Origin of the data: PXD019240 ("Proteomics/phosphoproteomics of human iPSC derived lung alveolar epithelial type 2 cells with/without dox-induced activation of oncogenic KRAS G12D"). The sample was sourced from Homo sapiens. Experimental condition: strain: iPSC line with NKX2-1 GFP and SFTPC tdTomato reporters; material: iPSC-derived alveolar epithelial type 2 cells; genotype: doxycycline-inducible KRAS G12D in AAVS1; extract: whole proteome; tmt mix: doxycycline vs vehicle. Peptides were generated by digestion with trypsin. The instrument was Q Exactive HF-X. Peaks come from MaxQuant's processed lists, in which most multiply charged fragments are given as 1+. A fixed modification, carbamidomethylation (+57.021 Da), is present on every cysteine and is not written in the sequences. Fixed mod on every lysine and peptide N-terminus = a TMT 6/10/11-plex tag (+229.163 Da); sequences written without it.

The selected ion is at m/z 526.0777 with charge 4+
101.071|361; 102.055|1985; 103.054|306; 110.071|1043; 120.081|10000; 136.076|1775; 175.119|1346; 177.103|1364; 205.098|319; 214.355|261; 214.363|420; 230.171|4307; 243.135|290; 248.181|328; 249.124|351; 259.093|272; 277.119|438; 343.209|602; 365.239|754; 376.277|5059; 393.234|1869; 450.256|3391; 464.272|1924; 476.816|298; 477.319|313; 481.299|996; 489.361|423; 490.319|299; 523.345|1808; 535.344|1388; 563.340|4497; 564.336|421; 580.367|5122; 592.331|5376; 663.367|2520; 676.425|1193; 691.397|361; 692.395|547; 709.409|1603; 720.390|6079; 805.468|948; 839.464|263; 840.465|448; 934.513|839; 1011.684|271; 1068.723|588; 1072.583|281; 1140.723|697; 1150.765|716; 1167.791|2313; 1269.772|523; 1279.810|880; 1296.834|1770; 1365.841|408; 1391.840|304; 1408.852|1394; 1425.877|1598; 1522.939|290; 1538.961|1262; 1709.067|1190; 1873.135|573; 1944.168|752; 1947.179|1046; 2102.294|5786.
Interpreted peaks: 175.119 (y1 +R) | 343.209 (y3 +PA) | 1068.723 (y7) | 1167.791 (y8 +V) | 1296.834 (y9 +E) | 1425.877 (y10 +E) | 1538.961 (y11 +I) | 1709.067 (y13 +GI) | 393.234 (b1 +Y) | 450.256 (b2 +G) | 563.340 (b3 +I) | 676.425 (b4 +I) | 805.468 (b5 +E) | 934.513 (b6 +E) | 481.299 (y4-H2O) | 476.816 (y6-NH3^2+) | 1150.765 (y8-NH3) | 1279.810 (y9-NH3) | 1408.852 (y10-NH3) | 365.239 (a1) | 535.344 (a3) | 102.055 (E immonium) | 136.076 (Y immonium) | 230.171 (whole tag) | 477.319 (y6-NH3^2+ M+1)
Proposed peptides:
- YGIIEEVVIKRPAR (near certain)
PTMs: only the fixed ones
Chemical formula: C91[13C]8H167N23[15N]2O24
Monoisotopic mass: 2100.2825 Da
Error: -0.4 ppm
Share of listed intensity explained: 39%
Backbone bonds with an ion: 9 of 13
Source protein: Putative RNA-binding protein 15B (RBM15B, Q8NDT2)
Protein positions: 360-373
Organism: Homo sapiens